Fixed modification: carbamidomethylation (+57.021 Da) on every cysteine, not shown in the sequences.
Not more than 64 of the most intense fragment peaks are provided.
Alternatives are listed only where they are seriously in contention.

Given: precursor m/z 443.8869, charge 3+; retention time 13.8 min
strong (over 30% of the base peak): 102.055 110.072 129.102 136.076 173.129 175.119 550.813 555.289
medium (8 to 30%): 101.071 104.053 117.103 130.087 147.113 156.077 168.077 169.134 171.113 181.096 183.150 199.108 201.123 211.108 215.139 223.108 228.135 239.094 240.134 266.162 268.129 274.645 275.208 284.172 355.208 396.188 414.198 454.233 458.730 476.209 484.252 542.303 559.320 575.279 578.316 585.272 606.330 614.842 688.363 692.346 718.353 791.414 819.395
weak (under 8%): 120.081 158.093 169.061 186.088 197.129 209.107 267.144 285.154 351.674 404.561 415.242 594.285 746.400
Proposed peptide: QGVEPTYAEAHK (confidence 0.99)
Chemical formula: C58H88N16O20
Theoretical neutral mass: 1328.6361 Da
Mass error: +2.1 ppm
Ion assignments: 136.08: Imm-Y; 110.07: Imm-H; 129.10: y(1)-H2O; 102.06: Imm-E; 555.29: y(5); 396.19: b(4)-H2O; 147.11: y(1); 718.35: y(6); 284.17: y(2); 130.09: y(1)-NH3; 484.25: y(4); 355.21: y(3); 458.73: y(8)²⁺; 101.07: a(1); 266.16: y(2)-H2O; 819.40: y(7); 414.20: b(4); 168.08: b(2)-H2O; 268.13: b(3)-NH3; 169.06: b(2)-NH3; 267.14: b(3)-H2O; 594.29: b(6)-H2O; 186.09: b(2); 158.09: a(2); 285.15: b(3)

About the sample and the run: The digestion used trypsin. MS/MS fragmentation: HCD.